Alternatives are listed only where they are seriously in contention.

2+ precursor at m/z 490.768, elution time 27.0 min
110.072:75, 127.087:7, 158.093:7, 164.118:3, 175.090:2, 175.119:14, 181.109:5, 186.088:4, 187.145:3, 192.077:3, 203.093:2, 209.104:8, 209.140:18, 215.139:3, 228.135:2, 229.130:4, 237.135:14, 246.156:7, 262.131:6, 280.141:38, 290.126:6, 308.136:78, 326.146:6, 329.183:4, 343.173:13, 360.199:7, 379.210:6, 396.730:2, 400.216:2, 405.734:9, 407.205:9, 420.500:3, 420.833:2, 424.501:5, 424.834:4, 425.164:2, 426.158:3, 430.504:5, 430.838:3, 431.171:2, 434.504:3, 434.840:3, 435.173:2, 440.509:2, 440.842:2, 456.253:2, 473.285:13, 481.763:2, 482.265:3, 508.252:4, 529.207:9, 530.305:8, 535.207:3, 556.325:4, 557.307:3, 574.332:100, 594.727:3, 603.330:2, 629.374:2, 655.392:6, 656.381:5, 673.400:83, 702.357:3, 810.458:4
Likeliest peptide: (+42.01)-GAHVTINAR
Probability correct: 99%
Modifications: acetylation on the N-terminus; Molecular formula: C41H69N15O13; Explained intensity: 84%; Species: Homo sapiens; Precursor neutral mass: 979.521 Da; Order not shown by the fragments: G1-A2
Identified fragments:
110.072,imm H
158.093,y1-NH3
175.119,y1
181.109,int AH-CO
186.088,int NA
187.145,int TI-CO
209.104,int AH
209.140,int HV-CO
215.139,int TI
228.135,int IN
229.130,y2-NH3
237.135,int HV
246.156,y2
280.141,a3
290.126,b3-H2O
308.136,b3
329.183,int TIN
343.173,y3-NH3
360.199,y3
379.210,a4
396.730,y7-H2O++
405.734,y7++
407.205,b4
456.253,y4-NH3
473.285,y4
481.763,precursor-H2O++
508.252,b5
556.325,y5-H2O
557.307,y5-NH3
574.332,y5
603.330,b6-H2O
655.392,y6-H2O
673.400,y6
810.458,y7

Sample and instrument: The sample was sourced from Homo sapiens. Protease for the digest: trypsin. Ion dissociation was performed by HCD.